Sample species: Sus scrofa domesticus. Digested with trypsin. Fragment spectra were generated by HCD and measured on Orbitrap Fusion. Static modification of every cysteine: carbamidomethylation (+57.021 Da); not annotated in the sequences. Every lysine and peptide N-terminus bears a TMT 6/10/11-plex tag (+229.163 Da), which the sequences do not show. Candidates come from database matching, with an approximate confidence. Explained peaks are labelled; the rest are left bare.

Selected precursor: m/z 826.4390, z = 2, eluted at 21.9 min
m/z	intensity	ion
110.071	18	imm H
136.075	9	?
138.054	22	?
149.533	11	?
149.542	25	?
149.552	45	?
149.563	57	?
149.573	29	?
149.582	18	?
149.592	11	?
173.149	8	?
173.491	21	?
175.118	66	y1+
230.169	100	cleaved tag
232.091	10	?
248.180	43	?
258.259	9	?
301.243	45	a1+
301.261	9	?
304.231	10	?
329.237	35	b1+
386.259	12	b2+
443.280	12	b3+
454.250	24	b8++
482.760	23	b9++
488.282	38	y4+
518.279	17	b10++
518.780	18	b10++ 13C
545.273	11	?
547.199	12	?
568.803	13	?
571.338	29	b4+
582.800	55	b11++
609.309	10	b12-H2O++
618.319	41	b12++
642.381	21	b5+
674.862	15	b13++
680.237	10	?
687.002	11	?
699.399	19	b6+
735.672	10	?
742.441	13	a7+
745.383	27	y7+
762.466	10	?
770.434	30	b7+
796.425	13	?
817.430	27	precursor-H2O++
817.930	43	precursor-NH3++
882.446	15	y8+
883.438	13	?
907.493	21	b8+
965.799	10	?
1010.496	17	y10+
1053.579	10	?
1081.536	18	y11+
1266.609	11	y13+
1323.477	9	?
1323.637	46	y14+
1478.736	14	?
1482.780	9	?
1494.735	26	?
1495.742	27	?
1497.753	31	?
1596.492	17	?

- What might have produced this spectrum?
  VGGQAGAHGAEALER (99%)

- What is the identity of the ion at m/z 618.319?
  mz=618.319; ion=b12++; description=the first 12 residues (VGGQAGAHGAEA), charge 2+

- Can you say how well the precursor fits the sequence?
  Error -0.4 ppm vs. calculated m/z 826.4393.